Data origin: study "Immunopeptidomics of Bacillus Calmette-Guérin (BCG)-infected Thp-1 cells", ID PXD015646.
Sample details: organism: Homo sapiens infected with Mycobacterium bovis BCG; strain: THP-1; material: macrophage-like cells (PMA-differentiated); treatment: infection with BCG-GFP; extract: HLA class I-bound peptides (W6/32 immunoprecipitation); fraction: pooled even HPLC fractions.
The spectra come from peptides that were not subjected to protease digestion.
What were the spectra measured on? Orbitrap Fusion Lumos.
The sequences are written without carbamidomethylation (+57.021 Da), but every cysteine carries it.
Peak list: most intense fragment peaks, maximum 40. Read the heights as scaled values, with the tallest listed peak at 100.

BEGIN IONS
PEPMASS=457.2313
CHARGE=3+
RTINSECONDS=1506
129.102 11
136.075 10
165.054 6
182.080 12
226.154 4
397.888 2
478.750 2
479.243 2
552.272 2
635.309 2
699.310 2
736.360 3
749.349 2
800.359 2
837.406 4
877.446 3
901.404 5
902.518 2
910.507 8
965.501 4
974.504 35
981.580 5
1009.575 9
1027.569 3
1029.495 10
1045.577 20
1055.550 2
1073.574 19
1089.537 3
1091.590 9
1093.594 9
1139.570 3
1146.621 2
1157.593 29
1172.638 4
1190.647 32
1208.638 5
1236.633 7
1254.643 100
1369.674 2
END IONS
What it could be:
1. DPKKTTM(ox)RDVY 99%
Mods: oxidation on M7 | Chemical formula: C58H96N16O20S | Calculated monoisotopic mass: 1368.6708 Da | Precursor error: +1.0 ppm | Matched intensity: 73% | Bonds covered: 10 of 10 | Source protein: Rab GDP dissociation inhibitor beta (GDI2, P50395) | Observed mass: 1368.672 Da
What each peak is: 136.075 -> immonium Y; 182.080 -> y1; 226.154 -> internal PK; 478.750 -> b8-H2O++; 479.243 -> b8-NH3++; 552.272 -> y4; 635.309 -> y5-CH4SO; 699.310 -> y5; 736.360 -> y6-CH4SO; 800.359 -> y6; 837.406 -> y7-CH4SO; 901.404 -> y7; 910.507 -> b8-CH4SO; 965.501 -> y8-CH4SO; 974.504 -> b8; 1029.495 -> y8; 1089.537 -> b9; 1093.594 -> y9-CH4SO; 1157.593 -> y9; 1190.647 -> y10-CH4SO; 1236.633 -> y10-H2O; 1254.643 -> y10; 1369.674 -> parent